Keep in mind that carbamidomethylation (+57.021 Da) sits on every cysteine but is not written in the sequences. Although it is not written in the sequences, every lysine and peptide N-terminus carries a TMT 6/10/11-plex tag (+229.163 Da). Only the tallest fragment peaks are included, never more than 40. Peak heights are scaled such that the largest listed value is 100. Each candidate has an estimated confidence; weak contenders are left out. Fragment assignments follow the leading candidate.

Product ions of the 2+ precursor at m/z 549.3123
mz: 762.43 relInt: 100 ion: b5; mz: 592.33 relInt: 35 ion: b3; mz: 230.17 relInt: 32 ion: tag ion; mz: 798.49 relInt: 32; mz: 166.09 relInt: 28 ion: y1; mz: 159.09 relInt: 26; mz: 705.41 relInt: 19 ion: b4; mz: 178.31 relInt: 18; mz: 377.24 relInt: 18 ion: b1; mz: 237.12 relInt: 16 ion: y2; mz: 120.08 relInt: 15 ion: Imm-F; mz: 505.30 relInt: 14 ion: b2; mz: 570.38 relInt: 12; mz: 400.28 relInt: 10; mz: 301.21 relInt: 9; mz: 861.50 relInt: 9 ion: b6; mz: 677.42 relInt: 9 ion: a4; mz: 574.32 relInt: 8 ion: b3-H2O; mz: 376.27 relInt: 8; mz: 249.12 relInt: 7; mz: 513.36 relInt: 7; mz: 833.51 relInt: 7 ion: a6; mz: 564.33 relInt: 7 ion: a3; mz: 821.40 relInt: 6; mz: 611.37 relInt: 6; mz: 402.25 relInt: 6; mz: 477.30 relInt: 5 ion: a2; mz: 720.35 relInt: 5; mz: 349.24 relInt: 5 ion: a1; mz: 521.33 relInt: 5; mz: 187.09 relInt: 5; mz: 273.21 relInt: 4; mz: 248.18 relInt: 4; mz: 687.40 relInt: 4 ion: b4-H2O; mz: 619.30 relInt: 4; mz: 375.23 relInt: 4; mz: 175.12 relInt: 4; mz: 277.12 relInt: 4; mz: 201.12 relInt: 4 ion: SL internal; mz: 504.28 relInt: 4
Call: FQSLGVAF
Confidence: 99%
Also possible: nothing close
PTMs: only the fixed ones; Calculated mass: 1096.6120 Da; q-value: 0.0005; Protein match: Ras-related protein Rab-7a (Rab7a, P51150); Residues: 70-77; Organism: Mus musculus; Observed mass: 1096.610 Da; Order taken from the database: none

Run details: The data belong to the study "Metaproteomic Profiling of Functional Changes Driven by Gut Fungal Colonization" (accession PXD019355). The sample was prepared from Mus musculus. Sample conditions: material: jejunal tissue. For digestion, trypsin was used. Acquired on Orbitrap Fusion Lumos with HCD.